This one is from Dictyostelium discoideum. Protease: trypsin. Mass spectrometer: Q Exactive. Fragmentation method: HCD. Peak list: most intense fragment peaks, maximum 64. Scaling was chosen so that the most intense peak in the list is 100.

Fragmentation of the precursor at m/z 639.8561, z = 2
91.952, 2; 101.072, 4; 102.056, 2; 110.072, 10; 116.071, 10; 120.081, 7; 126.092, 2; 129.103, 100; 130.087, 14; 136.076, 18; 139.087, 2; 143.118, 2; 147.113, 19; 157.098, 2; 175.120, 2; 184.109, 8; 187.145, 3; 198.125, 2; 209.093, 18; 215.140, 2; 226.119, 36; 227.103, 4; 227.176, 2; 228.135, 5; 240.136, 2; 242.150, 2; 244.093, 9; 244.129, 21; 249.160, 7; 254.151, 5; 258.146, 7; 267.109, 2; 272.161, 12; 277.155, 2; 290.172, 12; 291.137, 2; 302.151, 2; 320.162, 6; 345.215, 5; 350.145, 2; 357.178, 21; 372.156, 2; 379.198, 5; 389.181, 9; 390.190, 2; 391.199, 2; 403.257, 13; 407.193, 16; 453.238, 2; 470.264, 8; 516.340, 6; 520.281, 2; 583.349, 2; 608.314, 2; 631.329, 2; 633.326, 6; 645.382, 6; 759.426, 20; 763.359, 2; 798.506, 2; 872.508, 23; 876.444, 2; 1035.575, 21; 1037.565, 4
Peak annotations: 147.113 is y1, 290.172 is y2, 403.257 is y3, 516.340 is y4, 645.382 is y5, 759.426 is y6, 872.508 is y7, 1035.575 is y8, 244.129 is b2, 407.193 is b3, 520.281 is b4, 763.359 is b6, 876.444 is b7, 129.103 is y1-H2O, 130.087 is y1-NH3, 272.161 is y2-H2O, 226.119 is b2-H2O, 227.103 is b2-NH3, 389.181 is b3-H2O, 379.198 is a3, 227.176 is internal-LL, 228.135 is internal-IN, 244.093 is internal-NE, 249.160 is internal-YI-CO, 277.155 is internal-YI, 357.178 is internal-INE, 391.199 is internal-YIN, 470.264 is internal-INEL, 102.056 is immonium E, 136.076 is immonium Y
Top candidate: DKYINELLE[Methyl]K (confidence 90%)
Theoretical neutral mass: 1277.6867 Da
Error: +8.5 ppm
Share of listed intensity explained: 76%
Backbone bonds with an ion: 8 of 9
From protein: PH domain-containing protein DDB_G0275795 (DDB_G0275795, Q1ZXL0)
Measured neutral mass: 1277.698 Da